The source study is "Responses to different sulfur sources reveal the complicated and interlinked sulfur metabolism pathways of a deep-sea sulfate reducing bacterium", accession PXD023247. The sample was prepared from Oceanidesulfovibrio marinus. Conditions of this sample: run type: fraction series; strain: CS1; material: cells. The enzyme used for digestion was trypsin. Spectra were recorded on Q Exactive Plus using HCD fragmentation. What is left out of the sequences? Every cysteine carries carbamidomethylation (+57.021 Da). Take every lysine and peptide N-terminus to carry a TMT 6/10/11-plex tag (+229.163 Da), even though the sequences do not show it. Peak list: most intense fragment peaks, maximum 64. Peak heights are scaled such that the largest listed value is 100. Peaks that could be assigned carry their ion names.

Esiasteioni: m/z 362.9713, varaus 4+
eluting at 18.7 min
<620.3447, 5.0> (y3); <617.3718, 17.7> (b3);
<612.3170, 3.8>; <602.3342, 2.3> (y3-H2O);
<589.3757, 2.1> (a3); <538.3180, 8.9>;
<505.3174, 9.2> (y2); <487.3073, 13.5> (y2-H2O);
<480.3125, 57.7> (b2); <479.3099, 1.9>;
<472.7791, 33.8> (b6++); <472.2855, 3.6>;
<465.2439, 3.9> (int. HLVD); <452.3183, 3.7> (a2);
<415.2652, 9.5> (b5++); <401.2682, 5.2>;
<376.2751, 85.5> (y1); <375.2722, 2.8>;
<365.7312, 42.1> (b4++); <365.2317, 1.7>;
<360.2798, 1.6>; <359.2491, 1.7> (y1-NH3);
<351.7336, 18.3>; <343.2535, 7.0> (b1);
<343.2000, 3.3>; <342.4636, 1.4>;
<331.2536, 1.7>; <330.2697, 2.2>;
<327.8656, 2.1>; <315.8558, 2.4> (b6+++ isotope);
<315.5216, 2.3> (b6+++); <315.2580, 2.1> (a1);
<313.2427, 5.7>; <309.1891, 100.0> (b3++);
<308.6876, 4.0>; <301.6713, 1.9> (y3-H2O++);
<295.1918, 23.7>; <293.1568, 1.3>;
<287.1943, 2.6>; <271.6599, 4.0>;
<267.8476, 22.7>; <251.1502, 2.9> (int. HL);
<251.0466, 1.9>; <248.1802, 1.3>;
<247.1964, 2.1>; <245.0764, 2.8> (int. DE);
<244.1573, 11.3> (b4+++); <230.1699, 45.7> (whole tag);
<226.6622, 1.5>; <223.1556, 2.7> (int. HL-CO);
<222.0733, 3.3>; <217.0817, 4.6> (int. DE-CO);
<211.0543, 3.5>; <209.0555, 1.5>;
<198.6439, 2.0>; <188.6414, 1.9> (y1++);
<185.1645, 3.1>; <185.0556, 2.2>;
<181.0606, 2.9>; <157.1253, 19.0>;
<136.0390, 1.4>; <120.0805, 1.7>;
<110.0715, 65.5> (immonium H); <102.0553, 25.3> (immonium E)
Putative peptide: LHHLVDEK (very high, 99%)
Formula: C60[13C]8H111N15[15N]2O17; Theoretical neutral mass: 1447.8553 Da; Mass error: +0.6 ppm; Share of listed intensity explained: 77%; Backbone bonds with an ion: 7 of 7; Species: Oceanidesulfovibrio marinus; Measured neutral mass: 1447.856 Da; Residues the ladder does not order: none